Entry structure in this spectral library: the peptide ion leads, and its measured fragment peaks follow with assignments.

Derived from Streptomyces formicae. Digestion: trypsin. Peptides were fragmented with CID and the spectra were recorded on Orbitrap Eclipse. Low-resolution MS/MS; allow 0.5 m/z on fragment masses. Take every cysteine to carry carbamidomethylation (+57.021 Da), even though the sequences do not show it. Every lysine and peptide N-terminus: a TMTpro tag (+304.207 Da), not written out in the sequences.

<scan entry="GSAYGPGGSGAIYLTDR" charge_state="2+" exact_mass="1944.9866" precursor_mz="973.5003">
<mzs>362.21 391.15 449.27 492.28 504.20 520.24 539.14 583.76 655.37 667.36 683.38 740.41 741.32 780.38 851.46 894.47 908.53 951.42 951.90 952.65 955.43 964.47 995.41 1038.49 1052.50 1095.43 1109.46 1166.51 1189.51 1206.59 1207.59 1263.67 1264.62 1279.63 1280.44 1426.62 1427.60 1442.66 1443.62 1497.73 1498.70 1555.73 1584.66 1614.60 1615.82 1641.72 1716.80 1717.74 1753.76 1770.76 1771.79 1772.86 1785.78 1786.74 1787.86 1788.81 1789.39 1789.80 1790.74 1791.29 1791.81 1792.95 1817.01 1817.81</mzs>
<intensities>93 30 112 58 46 236 48 46 114 155 414 384 41 69 36 47 122 173 62 54 147 128 67 46 73 46 91 156 38 566 120 1000 177 315 38 436 103 172 30 177 37 134 141 41 33 80 165 38 39 64 574 117 415 143 76 949 56 672 382 36 247 41 30 47</intensities>
<assignment>"b1" "y3" "b2" "a3" "y4" "b3" "" "" "a4" "y5" "b4" "b5" "b5 M+1" "y6" "y7" "b7" "y8" "b8" "" "" "" "parent-H2O(2+)" "y9" "b9" "y10" "b10" "y11" "b11" "y12-NH3" "y12" "y12 M+1" "y13" "y13 M+1" "b12" "b12 M+1" "y14" "y14 M+1" "b13" "b13 M+1" "y15" "y15 M+1" "b14" "y16" "" "" "" "" "" "b16-H2O" "" "b16" "b16 M+1" "" "" "" "" "" "" "" "" "" "" "" ""</assignment>
</scan>
ID confidence: high

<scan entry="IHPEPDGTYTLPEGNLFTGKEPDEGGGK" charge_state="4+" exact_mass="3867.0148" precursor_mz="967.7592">
<mzs>391.23 555.41 567.38 622.43 657.80 689.36 690.29 690.78 699.28 699.75 700.30 708.26 750.87 751.36 753.35 755.88 756.47 762.99 764.90 765.42 780.63 781.08 781.47 782.36 791.43 791.90 818.68 841.92 842.38 877.89 915.50 915.97 920.46 926.53 1020.04 1020.48 1028.97 1029.66 1030.16 1057.42 1057.96 1093.50 1093.97 1105.42 1144.48 1162.08 1162.57 1170.07 1170.56 1171.15 1227.05 1227.64 1238.37 1277.60 1278.09 1438.47 1453.18 1453.64 1510.63 1528.76 1529.79 1530.80 1544.22 1544.77</mzs>
<intensities>54 75 31 50 42 36 33 38 269 172 57 160 47 78 133 348 99 43 318 55 279 219 126 56 130 42 29 166 40 47 184 106 31 55 142 100 46 126 139 42 49 71 57 125 46 88 33 50 1000 995 75 55 55 102 67 35 46 37 47 213 74 30 45 50</intensities>
<assignment>"b4(2+)" "b2" "" "y4" "b9(2+)" "" "" "" "" "" "" "b10(2+)" "" "y5" "a4" "b11-H2O(2+)" "" "y9(2+)" "b11(2+)" "" "" "y17(3+)" "" "" "y10(2+)" "" "" "y11(2+)" "" "b13(2+)" "y12(2+)" "" "" "" "b16(2+) or y14-H2O(2+)" "" "y14(2+)" "" "y24(3+)" "" "" "b17(2+)" "" "y26(3+)" "" "y17-NH3(2+) or y17-H2O(2+)" "" "" "y17(2+)" "" "y18(2+)" "" "" "y19(2+)" "" "y22(2+)" "b21(2+)" "" "" "b11" "b11 M+1" "" "y24(2+)" ""</assignment>
</scan>
ID confidence: high

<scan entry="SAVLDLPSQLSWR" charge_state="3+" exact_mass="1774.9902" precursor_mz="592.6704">
<mzs>229.11 338.22 355.00 361.17 362.21 395.33 395.74 396.26 428.70 429.12 437.17 437.67 438.27 443.32 444.22 448.24 449.16 451.40 452.24 452.75 453.30 463.33 493.78 494.23 500.76 501.27 544.04 551.21 551.78 561.27 562.30 563.27 567.02 575.12 580.83 581.27 583.87 584.34 608.24 608.83 664.86 665.39 665.90 675.39 676.40 690.31 699.83 708.79 709.43 750.87 776.29 777.27 790.48 791.44 792.55 793.41 855.37 856.49 873.47 874.46 875.48 903.50 904.50 905.46</mzs>
<intensities>107 84 167 199 56 39 304 128 136 37 734 805 220 38 36 262 76 107 624 545 85 48 84 157 52 52 69 34 58 112 326 160 49 42 107 105 48 59 41 39 161 318 74 70 59 42 46 351 86 36 57 35 691 451 138 37 72 59 1000 874 221 606 493 63</intensities>
<assignment>"" "b4(2+)" "" "y2" "y2 M+1" "" "" "" "y7-NH3(2+) or y7-H2O(2+)" "" "" "y7(2+)" "" "" "" "y3" "y3 M+1" "" "b6(2+)" "" "" "b2" "" "y8(2+)" "b7(2+)" "" "" "y9(2+)" "" "y4" "b3" "b3 M+1" "" "" "" "" "" "" "" "" "" "b10(2+)" "" "b4" "" "" "" "b11(2+)" "" "" "" "" "b5" "b5 M+1" "" "" "" "" "y7" "" "" "b6" "" ""</assignment>
</scan>
ID confidence: high

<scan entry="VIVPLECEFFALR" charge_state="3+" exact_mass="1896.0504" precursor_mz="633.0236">
<mzs>240.18 268.14 288.14 290.13 291.14 295.07 311.17 339.21 340.11 359.20 366.16 387.16 403.18 404.27 443.19 451.26 461.25 465.18 471.68 478.34 486.27 506.32 517.48 520.23 532.32 533.27 536.25 559.28 575.27 576.32 577.61 583.24 587.25 596.25 597.33 598.10 604.40 605.29 615.24 616.33 617.15 617.53 620.80 621.24 623.77 624.32 641.26 641.73 653.36 696.57 769.90 770.45 782.48 805.38 805.95 810.89 811.36 826.52 861.97 862.46 942.43 955.59 1004.47 1071.45</mzs>
<intensities>160 143 121 173 86 140 159 200 104 165 170 79 72 115 140 138 222 136 103 88 224 156 86 533 125 76 80 198 91 72 105 87 71 149 435 350 72 308 739 1000 125 126 74 96 202 162 135 109 151 212 152 82 73 351 134 333 196 96 336 162 140 92 117 155</intensities>
<assignment>"" "" "y2" "" "" "" "" "" "" "y3" "" "" "" "b1" "" "" "" "" "y7(2+)" "b6(2+)" "" "y4" "b2" "" "" "" "y8(2+)" "" "" "" "" "" "" "" "" "" "" "" "" "b3" "b3 M+1" "" "" "" "" "" "y10(2+)" "" "y5" "b9(2+)" "b10(2+)" "" "y6" "b11(2+)" "" "" "" "b5" "b12(2+)" "" "y7" "b6" "" "y8"</assignment>
</scan>
ID confidence: high